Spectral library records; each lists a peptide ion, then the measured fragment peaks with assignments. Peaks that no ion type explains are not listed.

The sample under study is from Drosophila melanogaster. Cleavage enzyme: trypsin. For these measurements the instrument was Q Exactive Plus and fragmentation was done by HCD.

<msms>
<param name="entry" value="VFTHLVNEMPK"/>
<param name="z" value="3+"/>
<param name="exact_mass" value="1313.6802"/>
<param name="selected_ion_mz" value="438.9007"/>
<mz>102.055 110.072 120.081 129.103 130.087 147.113 219.149 226.155 239.114 244.166 251.150 352.199 386.183 451.267 484.255 499.266 534.779 608.314 618.293 717.361 830.444</mz>
<h>7.4 38.2 100.0 37.2 10.5 20.1 20.8 12.5 22.7 71.4 11.5 8.4 12.2 14.1 44.0 8.6 18.7 29.2 11.0 22.4 25.5</h>
<ion>"immonium E" "immonium H" "immonium F" "y1-H2O" "y1-NH3" "y1" "a2" "y2-H2O" "TH internal" "y2" "HL internal" "THL internal" "FTH internal" "THLV internal" "y8²⁺" "FTHL internal" "y9²⁺" "y10²⁺" "y5" "y6" "y7"</ion>
</msms>
Estimated confidence: very high, 99%

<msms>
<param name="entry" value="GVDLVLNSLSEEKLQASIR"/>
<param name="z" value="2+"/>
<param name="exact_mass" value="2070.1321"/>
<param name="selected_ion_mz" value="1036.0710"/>
<mz>175.119 228.135 272.124 357.213 371.229 385.208 446.272 456.282 466.261 484.277 574.332 687.415 794.438 815.510 843.973 900.516 901.016 944.555 1027.074 1027.565 1110.561 1160.628 1273.714 1360.743 1457.772 1474.789 1587.872 1686.931</mz>
<h>42.3 21.2 48.9 31.4 21.7 78.5 29.7 23.4 30.0 59.4 34.1 29.5 44.6 22.4 24.2 19.8 25.7 22.5 26.1 69.7 26.2 75.2 41.5 49.9 20.7 100.0 90.6 21.9</h>
<ion>"y1" "LN internal" "b3" "a4" "EKL internal" "b4" "y4" "a5" "b5-H2O" "b5" "y5" "y6" "y14²⁺" "y7" "y15²⁺" "y16²⁺" "y16²⁺+i" "y8" "prec-H2O²⁺" "prec-NH3²⁺" "b11-NH3" "y10" "y11" "y12" "y13-NH3" "y13" "y14" "y15"</ion>
</msms>
Estimated confidence: very high, 99%

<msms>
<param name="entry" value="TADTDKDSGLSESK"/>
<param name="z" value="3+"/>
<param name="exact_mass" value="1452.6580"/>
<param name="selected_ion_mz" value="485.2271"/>
<mz>102.055 129.102 130.087 145.097 147.113 173.092 189.087 217.082 234.145 450.219 475.744 533.255 583.778 620.330 632.286 641.295 676.810 822.382</mz>
<h>12.3 100.0 33.4 77.2 71.9 44.3 30.2 17.6 26.1 12.4 11.4 12.2 22.3 9.7 14.0 68.9 42.0 21.8</h>
<ion>"immonium E" "y1-H2O" "y1-NH3" "a2" "y1" "b2" "DT-CO internal" "DT internal" "y2" "y4" "y9²⁺" "y10²⁺" "y11²⁺" "y6" "b6" "y12²⁺" "y13²⁺" "y8"</ion>
</msms>
Estimated confidence: very high, 99%